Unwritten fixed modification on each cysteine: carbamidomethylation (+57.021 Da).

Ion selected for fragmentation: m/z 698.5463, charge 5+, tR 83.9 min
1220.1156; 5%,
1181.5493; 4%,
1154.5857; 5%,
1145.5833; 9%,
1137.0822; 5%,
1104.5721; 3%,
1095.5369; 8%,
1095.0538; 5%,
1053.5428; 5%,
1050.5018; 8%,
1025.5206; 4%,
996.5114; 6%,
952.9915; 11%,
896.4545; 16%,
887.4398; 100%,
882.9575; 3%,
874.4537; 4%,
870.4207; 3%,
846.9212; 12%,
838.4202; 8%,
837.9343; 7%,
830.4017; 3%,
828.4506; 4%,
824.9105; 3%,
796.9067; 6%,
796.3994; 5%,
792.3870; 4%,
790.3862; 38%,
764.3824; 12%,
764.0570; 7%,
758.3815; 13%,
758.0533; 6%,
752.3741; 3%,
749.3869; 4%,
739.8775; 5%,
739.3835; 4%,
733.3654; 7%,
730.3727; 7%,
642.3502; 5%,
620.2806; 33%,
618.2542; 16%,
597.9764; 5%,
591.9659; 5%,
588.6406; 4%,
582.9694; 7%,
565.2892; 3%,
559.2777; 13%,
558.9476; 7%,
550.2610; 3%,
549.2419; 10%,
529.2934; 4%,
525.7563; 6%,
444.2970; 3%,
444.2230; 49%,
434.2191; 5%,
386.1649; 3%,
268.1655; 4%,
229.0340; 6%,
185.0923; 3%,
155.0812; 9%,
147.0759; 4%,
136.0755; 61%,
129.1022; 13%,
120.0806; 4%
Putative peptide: KCDVDIRKDLYANTVLSGGTTMYPGIADRMQ
Confidence: 0.99
Molecular formula: C148H242N42O49S3
Precursor mass error: +1.5 ppm
Matched intensity: 73%
Bond coverage: 17 of 30
Observed mass: 3487.695 Da
Residues whose order the peaks leave open: K1-D5, I6-R7, K8-A12, Y23-P24, R29-M30
Fragment ions:
1220.1156; 5% b22^2+,
1181.5493; 4% y10,
1154.5857; 5% b21^2+,
1145.5833; 9% b21-H2O^2+,
1137.0822; 5% none,
1104.5721; 3% none,
1095.5369; 8% b20-NH3^2+,
1095.0538; 5% b20-H2O^2+,
1053.5428; 5% b19^2+,
1050.5018; 8% y9,
1025.5206; 4% none,
996.5114; 6% b17^2+,
952.9915; 11% b16^2+,
896.4545; 16% b15^2+,
887.4398; 100% b7,
882.9575; 3% none,
874.4537; 4% none,
870.4207; 3% b7-NH3,
846.9212; 12% b14^2+,
838.4202; 8% b14-NH3^2+,
837.9343; 7% none,
830.4017; 3% none,
828.4506; 4% none,
824.9105; 3% none,
796.9067; 6% b13^2+ isotope,
796.3994; 5% b13^2+,
792.3870; 4% none,
790.3862; 38% y7,
764.3824; 12% none,
764.0570; 7% none,
758.3815; 13% none,
758.0533; 6% none,
752.3741; 3% none,
749.3869; 4% none,
739.8775; 5% none,
739.3835; 4% b12^2+,
733.3654; 7% y6,
730.3727; 7% b12-H2O^2+,
642.3502; 5% none,
620.2806; 33% y5,
618.2542; 16% b5,
597.9764; 5% b15^3+,
591.9659; 5% none,
588.6406; 4% none,
582.9694; 7% none,
565.2892; 3% none,
559.2777; 13% none,
558.9476; 7% none,
550.2610; 3% none,
549.2419; 10% y4,
529.2934; 4% none,
525.7563; 6% y9^2+,
444.2970; 3% none,
444.2230; 49% b7^2+,
434.2191; 5% y3,
386.1649; 3% none,
268.1655; 4% int PGI,
229.0340; 6% none,
185.0923; 3% none,
155.0812; 9% int PG,
147.0759; 4% y1,
136.0755; 61% imm(Y),
129.1022; 13% none,
120.0806; 4% none

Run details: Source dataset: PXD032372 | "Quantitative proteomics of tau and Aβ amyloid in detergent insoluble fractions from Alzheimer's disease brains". The origin of the sample is Homo sapiens. Experimental condition: material: frontal cortex; clinical group: Alzheimer's disease. The digesting enzyme was Lys-N. Acquired on Orbitrap Eclipse with HCD.